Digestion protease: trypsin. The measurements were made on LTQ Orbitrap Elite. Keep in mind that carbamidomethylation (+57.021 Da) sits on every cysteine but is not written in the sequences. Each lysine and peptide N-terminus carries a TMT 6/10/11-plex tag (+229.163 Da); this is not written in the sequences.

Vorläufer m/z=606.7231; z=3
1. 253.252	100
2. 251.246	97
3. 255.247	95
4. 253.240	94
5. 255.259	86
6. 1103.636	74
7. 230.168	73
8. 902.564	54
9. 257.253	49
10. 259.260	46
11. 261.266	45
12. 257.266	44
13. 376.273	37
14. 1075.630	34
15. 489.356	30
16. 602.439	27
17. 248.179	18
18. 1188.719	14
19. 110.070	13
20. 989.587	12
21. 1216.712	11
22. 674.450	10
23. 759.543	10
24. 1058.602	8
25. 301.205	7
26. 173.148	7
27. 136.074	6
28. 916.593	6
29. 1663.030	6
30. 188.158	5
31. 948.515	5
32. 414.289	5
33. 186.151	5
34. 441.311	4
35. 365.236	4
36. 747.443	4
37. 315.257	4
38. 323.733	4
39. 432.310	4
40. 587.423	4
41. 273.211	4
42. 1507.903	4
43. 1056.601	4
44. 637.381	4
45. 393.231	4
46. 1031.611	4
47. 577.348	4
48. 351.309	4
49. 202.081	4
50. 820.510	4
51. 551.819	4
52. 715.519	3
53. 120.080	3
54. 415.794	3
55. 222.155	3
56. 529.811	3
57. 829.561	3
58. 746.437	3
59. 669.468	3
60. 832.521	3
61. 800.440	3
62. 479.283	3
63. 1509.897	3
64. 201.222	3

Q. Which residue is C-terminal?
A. K, lysine.

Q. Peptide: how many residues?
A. Number of residues: 10.

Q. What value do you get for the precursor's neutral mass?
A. Taking the proton mass 1.00728 off the m/z and then multiplying by 3 gives 1817.147 Da.

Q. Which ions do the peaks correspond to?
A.
376.273  y1+
489.356  y2+
602.439  y3+
715.519  y4+
829.561  y5+
916.593  y6+
902.564  b4+
989.587  b5+
1103.636  b6+
1216.712  b7+
1188.719  a7+
230.168  cleaved tag

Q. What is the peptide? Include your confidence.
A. DLKSSNILIK
P(correct): 0.99

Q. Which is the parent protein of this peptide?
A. mitogen-activated protein kinase kinase kinase (MGAL_10B032833, A0A8B6GN06), residues 237 to 246.

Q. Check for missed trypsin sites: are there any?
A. 1, located after K3.

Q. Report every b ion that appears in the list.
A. b4, b5, b6 and b7.

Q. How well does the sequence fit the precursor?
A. Theory gives m/z 606.7271; the error is then -6.6 ppm.